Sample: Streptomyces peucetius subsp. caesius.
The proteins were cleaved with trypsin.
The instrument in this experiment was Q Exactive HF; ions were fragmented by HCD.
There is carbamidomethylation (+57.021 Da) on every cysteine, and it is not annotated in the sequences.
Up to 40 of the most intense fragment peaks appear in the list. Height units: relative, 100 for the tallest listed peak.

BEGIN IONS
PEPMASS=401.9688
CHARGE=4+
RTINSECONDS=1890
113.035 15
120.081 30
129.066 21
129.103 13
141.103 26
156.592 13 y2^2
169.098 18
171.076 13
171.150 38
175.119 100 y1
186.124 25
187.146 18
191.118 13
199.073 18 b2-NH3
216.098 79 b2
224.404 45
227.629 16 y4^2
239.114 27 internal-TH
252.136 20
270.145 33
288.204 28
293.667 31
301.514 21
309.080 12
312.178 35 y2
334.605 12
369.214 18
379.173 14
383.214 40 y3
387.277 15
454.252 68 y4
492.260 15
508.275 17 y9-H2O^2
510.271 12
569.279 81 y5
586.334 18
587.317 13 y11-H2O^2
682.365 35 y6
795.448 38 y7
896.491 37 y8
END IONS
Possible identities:
#1 TNVVGTHTLIDAAHR, very strong, 99%
Modified residues: none
Mass error: +1.9 ppm
Share of listed intensity explained: 54%
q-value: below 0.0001
Protein match: dTDP-glucose 4,6-dehydratase (rfbB, A0ABY6I541)
Protein positions: 102-116
Taxon: Streptomyces peucetius
Residues the ladder does not order: T1-N2, V3-H7